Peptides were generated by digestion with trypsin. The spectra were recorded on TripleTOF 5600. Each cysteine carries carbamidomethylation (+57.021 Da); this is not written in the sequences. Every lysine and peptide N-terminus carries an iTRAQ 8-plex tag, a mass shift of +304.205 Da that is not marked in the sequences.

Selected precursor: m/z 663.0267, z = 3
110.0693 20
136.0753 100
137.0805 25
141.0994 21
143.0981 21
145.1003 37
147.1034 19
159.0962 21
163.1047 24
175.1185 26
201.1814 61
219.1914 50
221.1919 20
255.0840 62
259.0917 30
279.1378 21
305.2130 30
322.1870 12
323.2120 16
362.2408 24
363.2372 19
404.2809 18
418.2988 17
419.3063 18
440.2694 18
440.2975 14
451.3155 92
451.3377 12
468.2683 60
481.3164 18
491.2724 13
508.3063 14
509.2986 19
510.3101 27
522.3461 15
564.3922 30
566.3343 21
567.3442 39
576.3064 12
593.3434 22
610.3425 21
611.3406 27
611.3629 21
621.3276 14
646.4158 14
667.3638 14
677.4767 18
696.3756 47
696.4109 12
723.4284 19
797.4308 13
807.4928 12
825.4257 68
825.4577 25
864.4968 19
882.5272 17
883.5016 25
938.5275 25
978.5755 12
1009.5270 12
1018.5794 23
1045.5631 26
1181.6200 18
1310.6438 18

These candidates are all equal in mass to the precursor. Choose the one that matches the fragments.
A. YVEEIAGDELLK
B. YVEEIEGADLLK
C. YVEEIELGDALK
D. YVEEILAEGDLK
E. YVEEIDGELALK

YVEEIAGDELLK, candidate A. Counting the matched b and y ions gives 11 for A, 9 for B, 8 for C, 7 for D and 7 for E.

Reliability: very high, 99%
Assignments: Imm-Y 136.0753, y1 451.3155, b4 825.4257, b1 468.2683, b3 696.3756, b2 567.3442, cleaved tag 305.2130, y2 564.3922, b5 938.5275, Imm-Y M+1 137.0805, b8 1181.6200, y3 677.4767, b9 1310.6438, a4 797.4308, y6 978.5755